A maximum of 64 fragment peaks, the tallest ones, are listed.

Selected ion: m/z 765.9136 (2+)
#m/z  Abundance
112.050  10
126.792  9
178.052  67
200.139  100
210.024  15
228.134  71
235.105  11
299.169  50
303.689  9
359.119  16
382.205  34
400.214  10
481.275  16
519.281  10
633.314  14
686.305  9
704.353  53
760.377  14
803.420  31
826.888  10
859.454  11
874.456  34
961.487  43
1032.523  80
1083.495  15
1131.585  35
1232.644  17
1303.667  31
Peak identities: 519.281 = y5, 633.314 = y6, 704.353 = y7, 803.420 = y8, 874.456 = y9, 961.487 = y10, 1032.523 = y11, 1131.585 = y12, 1232.644 = y13, 1303.667 = y14, 228.134 = b2, 299.169 = b3, 400.214 = b4, 382.205 = b4-H2O, 481.275 = b5-H2O, 200.139 = a2
Candidate sequences:
1. NIATVASAVANGDLSK: 0.99
PTMs: none; Chemical formula: C64H111N19O24; Calculated mass: 1529.8049 Da; Mass error: +5.0 ppm; Intensity explained: 76%; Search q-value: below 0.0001; Source protein: Circadian input-output histidine kinase CikA (RAM_34820, A0A9R0P368); Position in protein: 663-678; Taxon: Amycolatopsis mediterranei; Measured neutral mass: 1529.813 Da; Stretches of unproven order: N1-I2, G12-K16

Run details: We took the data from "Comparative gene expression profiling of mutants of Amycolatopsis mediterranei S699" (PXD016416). Source species: Amycolatopsis mediterranei S699. Recorded for this sample: material: cells. Protein cleavage by trypsin. Spectra were acquired on Q Exactive.